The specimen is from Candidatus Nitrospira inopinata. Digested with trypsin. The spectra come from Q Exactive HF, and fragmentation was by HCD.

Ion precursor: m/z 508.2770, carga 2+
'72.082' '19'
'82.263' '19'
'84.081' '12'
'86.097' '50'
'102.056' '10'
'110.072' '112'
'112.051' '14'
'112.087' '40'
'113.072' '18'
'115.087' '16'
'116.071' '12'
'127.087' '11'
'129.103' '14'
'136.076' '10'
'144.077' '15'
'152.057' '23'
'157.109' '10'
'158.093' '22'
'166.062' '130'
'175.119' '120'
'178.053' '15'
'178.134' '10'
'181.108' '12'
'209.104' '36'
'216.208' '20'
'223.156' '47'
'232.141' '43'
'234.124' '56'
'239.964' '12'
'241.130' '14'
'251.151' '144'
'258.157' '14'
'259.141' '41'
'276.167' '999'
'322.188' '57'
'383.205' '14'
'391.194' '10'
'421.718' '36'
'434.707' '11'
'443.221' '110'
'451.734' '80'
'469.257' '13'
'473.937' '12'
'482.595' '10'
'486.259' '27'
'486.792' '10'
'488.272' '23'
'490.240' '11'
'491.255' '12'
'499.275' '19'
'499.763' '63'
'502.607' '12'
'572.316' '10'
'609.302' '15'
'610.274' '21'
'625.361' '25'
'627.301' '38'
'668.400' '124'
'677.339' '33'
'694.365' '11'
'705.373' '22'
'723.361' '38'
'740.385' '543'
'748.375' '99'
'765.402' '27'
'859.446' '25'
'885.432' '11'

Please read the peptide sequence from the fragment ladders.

A neutral mass of 1014.539 Da follows from the precursor at m/z 508.2770 with charge 2+.

y series, read from the C-terminus, beginning at water plus a proton (19.018):
y1 175.119: +156.101 = R
y2 276.167: +101.048 = T
y3 391.194: +115.027 = D
y5 694.365: +303.171 = a gap that may be F + R (this step gives no order)
y6 765.402: +71.037 = A
Gap between the last y ion and the whole peptide (MH+): 250.14 = a gap that may be H + L/I (this step gives no order)

b ions: N-terminus first, starting mass one proton (1.007):
b2 251.151: +250.144 = a gap that may be H + L/I (this step gives no order)
b3 322.188: +71.037 = A
b4 469.257: +147.069 = F
b5 625.361: +156.104 = R
b6 740.385: +115.024 = D
Interval from the last b ion to the full peptide (MH+ less H2O): 257.15 = a gap that may be E + K, or R + T (this step gives no order)

Partial sequence: {250.144}AFRDTR.

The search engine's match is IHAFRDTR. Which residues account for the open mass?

- IH: calculated 250.143, observed 250.144
The whole peptide comes to 1014.536 Da, against 1014.539 measured.

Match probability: 99%
Marked peaks:
175.119	y1
276.167	y2
391.194	y3
694.365	y5
765.402	y6
383.205	y6++
451.734	y7++
251.151	b2
322.188	b3
469.257	b4
625.361	b5
740.385	b6
157.109	y1-H2O
158.093	y1-NH3
258.157	y2-H2O
259.141	y2-NH3
677.339	y5-NH3
748.375	y6-NH3
885.432	y7-NH3
443.221	y7-NH3++
723.361	b6-NH3
223.156	a2
499.275	parent-H2O++
499.763	parent-NH3++
181.108	internal HA-CO
209.104	internal HA
490.240	internal AFRD
86.097	Imm-L/I
110.072	Imm-H
112.087	Imm-R-NH3